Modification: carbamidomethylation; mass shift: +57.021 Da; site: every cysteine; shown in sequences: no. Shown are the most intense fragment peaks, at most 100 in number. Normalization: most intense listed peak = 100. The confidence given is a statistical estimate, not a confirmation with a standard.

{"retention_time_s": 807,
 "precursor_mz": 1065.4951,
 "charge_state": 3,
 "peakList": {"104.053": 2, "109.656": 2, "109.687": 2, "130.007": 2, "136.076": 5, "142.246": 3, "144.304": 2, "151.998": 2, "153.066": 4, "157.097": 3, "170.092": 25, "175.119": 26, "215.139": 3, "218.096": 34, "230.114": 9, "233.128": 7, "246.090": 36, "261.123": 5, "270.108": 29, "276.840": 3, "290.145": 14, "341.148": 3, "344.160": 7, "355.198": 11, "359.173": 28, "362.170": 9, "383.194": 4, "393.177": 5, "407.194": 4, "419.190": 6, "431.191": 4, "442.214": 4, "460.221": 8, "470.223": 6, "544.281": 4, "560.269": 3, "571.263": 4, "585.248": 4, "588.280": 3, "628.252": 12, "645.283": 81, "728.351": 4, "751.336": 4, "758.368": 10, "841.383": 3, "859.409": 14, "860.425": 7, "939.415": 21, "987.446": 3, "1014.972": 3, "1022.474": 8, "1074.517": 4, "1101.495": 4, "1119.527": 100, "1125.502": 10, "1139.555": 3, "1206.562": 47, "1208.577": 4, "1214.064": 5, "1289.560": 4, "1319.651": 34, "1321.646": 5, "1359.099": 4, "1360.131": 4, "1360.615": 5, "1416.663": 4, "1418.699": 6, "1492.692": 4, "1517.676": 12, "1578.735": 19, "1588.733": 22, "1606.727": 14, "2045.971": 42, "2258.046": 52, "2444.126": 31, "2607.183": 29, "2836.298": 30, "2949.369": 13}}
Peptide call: NMITQYWPDRETAPGDISPYTIPEEDR
Chance of being right: 99%
Lower-ranked matches: none in contention
PTMs: none
Theoretical neutral mass: 3193.4662 Da
Bond coverage: 18 of 26
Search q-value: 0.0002
Residues the ladder does not order: N1-M2, P8-D9, R10-A13, P14-D16, P23-E24
Interpreted peaks: 175.119 is y1, 290.145 is y2, 419.190 is y3, 645.283 is y5, 758.368 is y6, 859.409 is y7, 1022.474 is y8, 1119.527 is y9, 560.269 is y9(2+), 1206.562 is y10, 1319.651 is y11, 1588.733 is y14, 2045.971 is y18, 2258.046 is y20, 2444.126 is y21, 2607.183 is y22, 2836.298 is y24, 2949.369 is y25, 246.090 is b2, 359.173 is b3, 460.221 is b4, 588.280 is b5, 751.336 is b6, 1606.727 is b13, 628.252 is y5-17, 1014.972 is y18-17(2+), 1214.064 is y21-17(2+), 442.214 is b4-18, 1517.676 is b12-18, 218.096 is a2, 1578.735 is a13, 215.139 is int. IT, 230.114 is int. TQ, 233.128 is int. PY-28, 261.123 is int. PY, 270.108 is int. PGD, 344.160 is int. PYT-18, 362.170 is int. PYT, 383.194 is int. PGDI, 393.177 is int. TQY, 470.223 is int. PGDIS, 104.053 is imm. M, 136.076 is imm. Y

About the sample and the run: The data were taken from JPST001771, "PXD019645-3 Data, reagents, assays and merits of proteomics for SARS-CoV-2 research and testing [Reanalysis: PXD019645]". The study provides deep proteomes of cell line models used in SARS-CoV-2 research (Calu-3, Caco-2, ACE2-transfected A549, Vero E6) and follows proteome changes upon SARS-CoV-2 infection of Vero E6 cells. It also builds spectral libraries for DIA and PRM assays of viral proteins. Recorded for this sample: material: cells. The digesting enzyme was trypsin. For these measurements the instrument was Orbitrap Fusion Lumos.